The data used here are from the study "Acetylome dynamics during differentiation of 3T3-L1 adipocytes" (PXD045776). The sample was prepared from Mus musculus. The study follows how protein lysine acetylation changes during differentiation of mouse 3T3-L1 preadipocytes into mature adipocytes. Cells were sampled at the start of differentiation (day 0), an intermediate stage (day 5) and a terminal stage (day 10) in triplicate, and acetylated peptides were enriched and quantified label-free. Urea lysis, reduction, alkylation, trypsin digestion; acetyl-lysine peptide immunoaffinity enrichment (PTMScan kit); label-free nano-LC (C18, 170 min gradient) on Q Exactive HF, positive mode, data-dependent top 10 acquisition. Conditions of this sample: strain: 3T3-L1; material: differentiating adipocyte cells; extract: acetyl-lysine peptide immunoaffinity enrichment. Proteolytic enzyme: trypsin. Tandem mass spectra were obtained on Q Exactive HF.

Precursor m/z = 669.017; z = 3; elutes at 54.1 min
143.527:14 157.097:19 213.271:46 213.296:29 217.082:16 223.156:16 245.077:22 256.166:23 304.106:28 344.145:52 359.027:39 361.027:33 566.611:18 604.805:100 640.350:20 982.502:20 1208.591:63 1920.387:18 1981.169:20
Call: VGVVDEVVPEDQVHSK[Acetyl]AR (strong)
Elemental formula: C86H141N25O30 | Bonds covered: 5 of 17 | From protein: Enoyl-CoA delta isomerase 1, mitochondrial (Eci1, P42125)
Labelled peaks:
- y5, 640.350
- y8, 982.502
- y10, 1208.591
- y10^2, 604.805
- b2, 157.097
- b3, 256.166
- int(DE-CO), 217.082
- int(DE), 245.077
- int(VDE), 344.145